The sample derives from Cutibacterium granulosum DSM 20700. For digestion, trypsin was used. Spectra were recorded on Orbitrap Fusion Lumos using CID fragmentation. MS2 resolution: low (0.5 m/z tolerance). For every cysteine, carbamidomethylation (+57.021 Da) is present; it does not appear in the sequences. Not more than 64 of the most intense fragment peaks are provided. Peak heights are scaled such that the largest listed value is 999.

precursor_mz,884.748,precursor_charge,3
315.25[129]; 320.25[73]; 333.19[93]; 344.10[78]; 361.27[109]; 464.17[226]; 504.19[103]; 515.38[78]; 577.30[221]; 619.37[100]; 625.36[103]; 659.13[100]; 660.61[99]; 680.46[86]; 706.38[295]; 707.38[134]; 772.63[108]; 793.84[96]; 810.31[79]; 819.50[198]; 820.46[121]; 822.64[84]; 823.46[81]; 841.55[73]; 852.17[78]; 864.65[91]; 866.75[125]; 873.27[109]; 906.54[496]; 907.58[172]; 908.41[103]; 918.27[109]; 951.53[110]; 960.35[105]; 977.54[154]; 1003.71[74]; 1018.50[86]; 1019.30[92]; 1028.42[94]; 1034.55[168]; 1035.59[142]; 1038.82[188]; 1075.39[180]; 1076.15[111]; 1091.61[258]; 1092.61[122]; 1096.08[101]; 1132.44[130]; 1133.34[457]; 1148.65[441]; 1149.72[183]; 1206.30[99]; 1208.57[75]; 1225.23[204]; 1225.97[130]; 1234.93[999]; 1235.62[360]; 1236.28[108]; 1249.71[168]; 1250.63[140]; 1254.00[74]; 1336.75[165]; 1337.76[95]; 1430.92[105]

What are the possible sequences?
ALGFDDDQFGHISTGGGASLELMEGK
Assignment confidence: 99%

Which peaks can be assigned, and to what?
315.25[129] y3-H2O; 320.25[73] ?; 333.19[93] y3; 344.10[78] ?; 361.27[109] a4; 464.17[226] y4; 504.19[103] b5; 515.38[78] ?; 577.30[221] y5; 619.37[100] b6; 625.36[103] y13++; 659.13[100] b12++; 660.61[99] ?; 680.46[86] ?; 706.38[295] y6; 707.38[134] y6 13C; 772.63[108] b15-H2O++; 793.84[96] y16++; 810.31[79] b16++; 819.50[198] y7; 820.46[121] y7 13C; 822.64[84] y17++; 823.46[81] ?; 841.55[73] ?; 852.17[78] ?; 864.65[91] ?; 866.75[125] ?; 873.27[109] ?; 906.54[496] y8; 907.58[172] y8 13C; 908.41[103] ?; 918.27[109] ?; 951.53[110] ?; 960.35[105] y19++; 977.54[154] y9; 1003.71[74] ?; 1018.50[86] ?; 1019.30[92] ?; 1028.42[94] ?; 1034.55[168] y10; 1035.59[142] ?; 1038.82[188] b21++; 1075.39[180] y21++; 1076.15[111] ?; 1091.61[258] y11; 1092.61[122] y11 13C; 1096.08[101] ?; 1132.44[130] y22++; 1133.34[457] ?; 1148.65[441] y12; 1149.72[183] y12 13C; 1206.30[99] y23++; 1208.57[75] ?; 1225.23[204] b24++; 1225.97[130] ?; 1234.93[999] y24++; 1235.62[360] ?; 1236.28[108] ?; 1249.71[168] y13; 1250.63[140] y13 13C; 1254.00[74] b25++; 1336.75[165] y14; 1337.76[95] y14 13C; 1430.92[105] ?

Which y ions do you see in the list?
y3, y4, y5, y6, y7, y8, y9, y10, y11, y12, y13, y14, y16, y17, y19, y21, y22, y23 and y24.

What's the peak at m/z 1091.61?
m/z 1091.61 is assigned as y11, that is, the last 11 residues (GGASLELMEGK), charge 1+.